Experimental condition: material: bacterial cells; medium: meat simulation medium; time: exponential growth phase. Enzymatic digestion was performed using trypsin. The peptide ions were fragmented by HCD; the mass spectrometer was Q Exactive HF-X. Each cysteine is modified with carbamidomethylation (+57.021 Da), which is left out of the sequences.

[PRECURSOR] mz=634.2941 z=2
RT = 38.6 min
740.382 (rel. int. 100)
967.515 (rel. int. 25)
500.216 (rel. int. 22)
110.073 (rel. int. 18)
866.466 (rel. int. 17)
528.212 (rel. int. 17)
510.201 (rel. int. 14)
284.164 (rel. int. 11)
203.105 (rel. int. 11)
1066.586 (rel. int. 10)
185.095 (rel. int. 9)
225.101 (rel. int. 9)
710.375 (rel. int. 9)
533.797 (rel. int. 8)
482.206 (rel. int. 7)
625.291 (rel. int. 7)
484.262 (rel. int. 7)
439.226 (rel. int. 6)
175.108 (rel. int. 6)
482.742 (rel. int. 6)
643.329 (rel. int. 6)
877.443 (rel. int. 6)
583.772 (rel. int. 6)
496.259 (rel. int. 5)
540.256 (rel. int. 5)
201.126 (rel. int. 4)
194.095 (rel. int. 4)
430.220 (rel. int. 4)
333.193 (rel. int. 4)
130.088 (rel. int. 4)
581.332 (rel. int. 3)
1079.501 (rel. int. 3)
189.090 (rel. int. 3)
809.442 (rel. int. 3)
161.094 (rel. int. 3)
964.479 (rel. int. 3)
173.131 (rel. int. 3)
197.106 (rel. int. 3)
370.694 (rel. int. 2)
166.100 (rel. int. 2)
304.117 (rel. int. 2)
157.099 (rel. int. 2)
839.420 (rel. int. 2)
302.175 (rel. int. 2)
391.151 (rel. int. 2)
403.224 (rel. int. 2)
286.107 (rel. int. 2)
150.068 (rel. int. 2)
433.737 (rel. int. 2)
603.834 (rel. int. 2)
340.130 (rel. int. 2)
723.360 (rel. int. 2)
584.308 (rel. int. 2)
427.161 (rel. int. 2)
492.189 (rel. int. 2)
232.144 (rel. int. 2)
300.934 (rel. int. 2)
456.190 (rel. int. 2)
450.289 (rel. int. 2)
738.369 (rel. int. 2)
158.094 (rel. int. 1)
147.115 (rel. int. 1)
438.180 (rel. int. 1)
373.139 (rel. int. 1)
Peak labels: {"110.07": "imm(H)", "158.09": "y1-NH3", "161.09": "a2", "189.09": "b2", "197.11": "SH-CO internal", "225.10": "SH internal", "232.14": "y2", "286.11": "b3-H2O", "304.12": "b3", "333.19": "y3", "340.13": "DSH internal", "370.69": "y6^2", "373.14": "b4-H2O", "391.15": "b4", "427.16": "SDSH internal", "430.22": "y7-H2O^2", "439.23": "y7^2", "482.74": "y8^2", "496.26": "y4", "500.22": "a5", "510.20": "b5-H2O", "528.21": "b5", "540.26": "y9^2", "583.77": "y10^2", "625.29": "prec-H2O^2", "643.33": "y5", "723.36": "y6-NH3", "740.38": "y6", "877.44": "y7", "964.48": "y8", "1079.50": "y9"}
Likeliest peptide: TSDSHPFYTGR
Chance of being right: 99%
Other possibilities: none
PTMs: none
Calculated monoisotopic mass: 1266.5629 Da
Intensity explained: 61%
Observed mass: 1266.574 Da
Peptide ends: one end was not made by the enzyme